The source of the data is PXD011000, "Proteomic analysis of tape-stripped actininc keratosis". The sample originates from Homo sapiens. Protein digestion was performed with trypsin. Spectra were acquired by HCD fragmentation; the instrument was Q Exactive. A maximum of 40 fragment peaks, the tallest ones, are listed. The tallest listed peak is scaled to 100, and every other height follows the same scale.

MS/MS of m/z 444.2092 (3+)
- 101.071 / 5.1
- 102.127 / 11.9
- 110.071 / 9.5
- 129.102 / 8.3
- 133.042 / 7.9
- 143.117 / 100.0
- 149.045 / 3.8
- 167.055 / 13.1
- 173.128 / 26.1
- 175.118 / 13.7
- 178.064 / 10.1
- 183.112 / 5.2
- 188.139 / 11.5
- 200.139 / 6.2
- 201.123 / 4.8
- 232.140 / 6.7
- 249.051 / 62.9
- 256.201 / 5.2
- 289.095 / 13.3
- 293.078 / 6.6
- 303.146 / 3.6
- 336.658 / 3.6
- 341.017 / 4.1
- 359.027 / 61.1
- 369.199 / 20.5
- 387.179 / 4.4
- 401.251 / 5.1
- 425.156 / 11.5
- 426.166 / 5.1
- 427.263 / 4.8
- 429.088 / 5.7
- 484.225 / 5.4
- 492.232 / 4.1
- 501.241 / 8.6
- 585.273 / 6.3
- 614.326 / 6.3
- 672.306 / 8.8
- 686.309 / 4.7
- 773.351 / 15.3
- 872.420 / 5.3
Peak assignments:
mz,ion
175.118,y1 +R
232.140,y2 +G
369.199,y3 +H
484.225,y4 +D
585.273,y5 +T
672.306,y6 +S
336.658,y6++
773.351,y7 +T
387.179,y7++
872.420,y8 +V
492.232,y9-NH3++
143.117,a1
303.146,a2
101.071,Imm-Q
110.071,Imm-H
133.042,Imm-C(cam)
Shortlist:
1. [Carbamidomethyl]-LC[Carbamidomethyl]QVTSTDHGR [more likely than not]
Observed mass: 1329.606 Da